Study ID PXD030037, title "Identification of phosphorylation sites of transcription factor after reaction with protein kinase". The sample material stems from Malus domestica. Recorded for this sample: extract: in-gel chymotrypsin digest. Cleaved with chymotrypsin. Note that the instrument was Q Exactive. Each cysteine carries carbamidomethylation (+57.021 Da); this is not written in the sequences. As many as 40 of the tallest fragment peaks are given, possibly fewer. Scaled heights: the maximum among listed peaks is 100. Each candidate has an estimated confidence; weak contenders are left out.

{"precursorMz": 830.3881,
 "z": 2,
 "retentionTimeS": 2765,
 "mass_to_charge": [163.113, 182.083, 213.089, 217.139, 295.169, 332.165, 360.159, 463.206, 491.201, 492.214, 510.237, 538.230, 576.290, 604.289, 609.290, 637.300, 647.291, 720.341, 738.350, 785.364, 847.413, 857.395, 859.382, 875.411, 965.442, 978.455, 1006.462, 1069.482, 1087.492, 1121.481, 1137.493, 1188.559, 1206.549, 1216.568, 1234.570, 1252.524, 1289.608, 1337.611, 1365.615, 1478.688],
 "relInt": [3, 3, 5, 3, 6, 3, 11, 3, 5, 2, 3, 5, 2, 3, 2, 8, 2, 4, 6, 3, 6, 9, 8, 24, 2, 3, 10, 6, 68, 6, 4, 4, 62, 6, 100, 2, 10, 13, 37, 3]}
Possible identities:
- LN(+0.98)GDHVTHPDFMLY	0.90
Elemental formula: C75H106N18O23S
Theoretical neutral mass: 1658.7399 Da
Bond coverage: 8 of 13
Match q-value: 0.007
Protein match: Glutathione S-transferase class-mu 26 kDa isozyme (P08515)
Residues: 143-156
Precursor neutral mass: 1658.762 Da
Ions assigned:
- y1, 182.083
- internal PD, 213.089
- y2, 295.169
- internal PDF, 360.159
- internal PDFM, 491.201
- a5, 510.237
- b5, 538.230
- internal PDFML, 604.289
- b6, 637.300
- b7-H2O, 720.341
- b7, 738.350
- y6, 785.364
- a8, 847.413
- b8-H2O, 857.395
- b8, 875.411
- b10-H2O, 1069.482
- b10, 1087.492
- b11, 1234.570
- a12, 1337.611
- b12, 1365.615
- b13, 1478.688